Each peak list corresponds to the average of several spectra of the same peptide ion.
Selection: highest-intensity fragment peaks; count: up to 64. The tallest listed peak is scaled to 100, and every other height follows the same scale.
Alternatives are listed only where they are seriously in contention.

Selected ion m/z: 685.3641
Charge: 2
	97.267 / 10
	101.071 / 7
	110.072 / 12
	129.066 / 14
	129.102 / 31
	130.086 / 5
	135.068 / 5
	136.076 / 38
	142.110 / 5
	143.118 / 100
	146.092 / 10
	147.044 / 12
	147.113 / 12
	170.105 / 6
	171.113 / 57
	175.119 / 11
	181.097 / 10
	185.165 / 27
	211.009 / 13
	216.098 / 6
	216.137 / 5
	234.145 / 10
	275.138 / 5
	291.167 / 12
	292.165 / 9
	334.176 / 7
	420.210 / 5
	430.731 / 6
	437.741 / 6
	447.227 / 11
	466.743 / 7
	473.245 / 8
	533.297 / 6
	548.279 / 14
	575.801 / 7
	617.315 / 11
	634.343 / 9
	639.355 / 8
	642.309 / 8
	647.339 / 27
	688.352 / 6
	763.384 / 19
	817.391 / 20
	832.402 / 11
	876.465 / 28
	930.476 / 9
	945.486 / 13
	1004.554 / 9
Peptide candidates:
* GIYK(diox)LETIEGSK (likely, 80%)
* GIYK(diox)LETLEGSK (long shot, 15%)
What each peak is under the best match:
| m/z | ion |
|---|---|
| 147.113 | y1+ +K |
| 234.145 | y2+ +S |
| 291.167 | y3+ +G |
| 420.210 | y4+ +E |
| 533.297 | y5+ +I |
| 634.343 | y6+ +T |
| 763.384 | y7+ +E |
| 876.465 | y8+ +L |
| 171.113 | b2+ +GI |
| 334.176 | b3+ +Y |
| 129.102 | y1-H2O+ |
| 130.086 | y1-NH3+ |
| 216.137 | y2-H2O+ |
| 617.315 | y6-NH3+ |
| 143.118 | a2+ |
| 136.076 | imm(Y) |

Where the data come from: Origin (species): Escherichia coli. Fragmentation was done with HCD.